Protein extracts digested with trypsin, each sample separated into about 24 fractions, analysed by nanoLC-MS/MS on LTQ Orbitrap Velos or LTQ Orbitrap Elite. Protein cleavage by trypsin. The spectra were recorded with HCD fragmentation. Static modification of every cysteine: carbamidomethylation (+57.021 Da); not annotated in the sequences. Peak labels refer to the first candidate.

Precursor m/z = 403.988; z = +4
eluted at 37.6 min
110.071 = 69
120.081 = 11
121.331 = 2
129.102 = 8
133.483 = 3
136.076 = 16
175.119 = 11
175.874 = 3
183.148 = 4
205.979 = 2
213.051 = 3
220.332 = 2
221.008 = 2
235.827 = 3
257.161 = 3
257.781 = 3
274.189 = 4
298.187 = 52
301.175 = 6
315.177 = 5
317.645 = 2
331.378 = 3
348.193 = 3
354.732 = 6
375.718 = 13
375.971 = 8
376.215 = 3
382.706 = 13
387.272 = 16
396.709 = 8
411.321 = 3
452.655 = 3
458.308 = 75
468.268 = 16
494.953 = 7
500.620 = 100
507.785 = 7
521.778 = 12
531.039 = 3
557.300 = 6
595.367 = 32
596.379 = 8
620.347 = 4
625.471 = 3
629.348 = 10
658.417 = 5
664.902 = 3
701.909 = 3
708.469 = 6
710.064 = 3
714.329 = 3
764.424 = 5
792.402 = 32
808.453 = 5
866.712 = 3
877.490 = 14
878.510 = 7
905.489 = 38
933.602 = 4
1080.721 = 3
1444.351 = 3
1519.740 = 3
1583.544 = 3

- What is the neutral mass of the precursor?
  1611.923 Da, i.e. (m/z − 1.00728) × 4.

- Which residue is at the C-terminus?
  R = arginine.

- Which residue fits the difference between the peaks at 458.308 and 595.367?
  The observed gap, 137.059, agrees with the residue mass of histidine (H), 137.059.

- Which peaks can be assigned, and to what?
  500.620 (y12+++), 458.308 (y4+), 110.071 (H immonium), 298.187 (y5++), 905.489 (b7+), 595.367 (y5+), 792.402 (int(PFREVY)), 468.268 (y11+++), 387.272 (y3+), 136.076 (Y immonium), 877.490 (a7+), 375.718 (y12++++), 120.081 (F immonium), 175.119 (y1+), 375.971 (y12++++ iso1), 354.732 (y6++), 183.148 (a2+), 274.189 (y2+), 701.909 (y11++), 257.161 (y2-NH3+)

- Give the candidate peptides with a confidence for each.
  LPFREVYLHAIVR
How sure: almost certain
Other contenders: -